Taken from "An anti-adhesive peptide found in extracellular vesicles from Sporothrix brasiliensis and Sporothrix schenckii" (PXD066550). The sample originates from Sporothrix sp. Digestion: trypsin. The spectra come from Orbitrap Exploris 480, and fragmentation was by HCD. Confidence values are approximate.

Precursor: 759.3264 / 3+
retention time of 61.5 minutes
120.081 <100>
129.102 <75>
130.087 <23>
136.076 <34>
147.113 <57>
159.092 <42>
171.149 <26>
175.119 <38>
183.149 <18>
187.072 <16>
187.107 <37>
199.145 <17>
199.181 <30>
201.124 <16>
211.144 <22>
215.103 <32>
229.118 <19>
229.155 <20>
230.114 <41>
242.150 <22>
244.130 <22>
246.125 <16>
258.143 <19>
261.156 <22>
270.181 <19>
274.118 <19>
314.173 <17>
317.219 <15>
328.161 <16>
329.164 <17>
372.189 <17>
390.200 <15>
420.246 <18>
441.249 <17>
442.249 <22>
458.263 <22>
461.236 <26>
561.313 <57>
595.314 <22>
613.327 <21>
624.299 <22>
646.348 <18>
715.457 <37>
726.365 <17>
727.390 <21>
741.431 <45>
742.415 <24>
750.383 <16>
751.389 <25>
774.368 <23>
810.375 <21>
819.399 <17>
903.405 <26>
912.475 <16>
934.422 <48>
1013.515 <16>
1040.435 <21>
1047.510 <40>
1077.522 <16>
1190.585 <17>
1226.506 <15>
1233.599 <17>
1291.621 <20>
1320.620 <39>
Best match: KEAGTTADEFGEDDWYDAQK [99%]
Calculated monoisotopic mass: 2274.9553 Da; Mass error: +0.9 ppm; Cleavages seen: 10 of 19; Residues whose order the peaks leave open: K1-E2, A3-T5, T6-D8, G11-E12, D17-Q19
Assignments: 120.081 = Imm-F, 129.102 = y1-H2O, 130.087 = y1-NH3, 136.076 = Imm-Y, 147.113 = y1, 159.092 = Imm-W, 230.114 = int(AGT), 244.130 = b5 2+, 258.143 = b2, 461.236 = y4, 624.299 = y5, 774.368 = b8, 810.375 = y6, 903.405 = b9, 1040.435 = y8, 1226.506 = y10
Probable second peptide in the scan: VVSWLDESQQATR, 2+, precursor 759.88. Ions: 175.119 = y1, 199.145 = b2, 819.399 = y7, 934.422 = y8, 1047.510 = y9, 1320.620 = y11